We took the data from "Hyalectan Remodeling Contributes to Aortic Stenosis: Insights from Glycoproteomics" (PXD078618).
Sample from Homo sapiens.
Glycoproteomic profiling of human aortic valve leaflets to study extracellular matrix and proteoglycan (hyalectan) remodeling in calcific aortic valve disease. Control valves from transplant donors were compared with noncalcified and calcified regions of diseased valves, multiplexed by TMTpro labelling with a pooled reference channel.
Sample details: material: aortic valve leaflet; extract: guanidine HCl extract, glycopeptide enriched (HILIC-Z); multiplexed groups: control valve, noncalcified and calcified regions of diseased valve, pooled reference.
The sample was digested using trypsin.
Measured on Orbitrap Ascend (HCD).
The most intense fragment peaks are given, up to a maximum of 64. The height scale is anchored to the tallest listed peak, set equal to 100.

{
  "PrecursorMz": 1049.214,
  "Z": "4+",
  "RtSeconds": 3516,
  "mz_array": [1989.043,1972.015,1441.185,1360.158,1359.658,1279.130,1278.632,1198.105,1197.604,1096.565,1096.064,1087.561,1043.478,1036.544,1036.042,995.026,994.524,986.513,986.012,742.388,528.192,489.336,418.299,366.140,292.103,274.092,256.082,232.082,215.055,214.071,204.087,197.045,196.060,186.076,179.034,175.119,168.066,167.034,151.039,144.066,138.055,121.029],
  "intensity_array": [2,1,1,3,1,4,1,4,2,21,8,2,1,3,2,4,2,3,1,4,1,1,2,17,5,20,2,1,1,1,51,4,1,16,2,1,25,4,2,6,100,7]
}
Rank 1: [+304.2071]-LAN[+2204.7724]LTQGEDQYYLR picked at isotope +1
Probability: 0.90
Calculated mass: 4191.8060 Da
Matched intensity: 88%
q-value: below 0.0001
Taxon: Homo sapiens
Neutral mass: 4192.827 Da (M+1 peak)
Order not fixed by the main ion series: N3-Q6, G7-D9, Q10-L13
Annotation: 175.119 y1, 742.388 y5, 1043.478 y8, 418.299 b1, 489.336 b2, 138.055 oxonium HexNAc fragment, 144.066 oxonium HexNAc fragment, 168.066 oxonium HexNAc-2H2O, 186.076 oxonium HexNAc-H2O, 204.087 oxonium HexNAc, 274.092 oxonium NeuAc-H2O, 292.103 oxonium NeuAc, 366.140 oxonium HexHexNAc, 528.192 oxonium Hex2HexNAc, 994.524 Y0²⁺, 1096.064 Y1²⁺, 1197.604 Y2²⁺, 1278.632 Y3²⁺, 1359.658 Y4²⁺, 995.026 Y0²⁺ isotope, 1096.565 Y1²⁺ isotope, 1198.105 Y2²⁺ isotope, 1279.130 Y3²⁺ isotope, 1360.158 Y4²⁺ isotope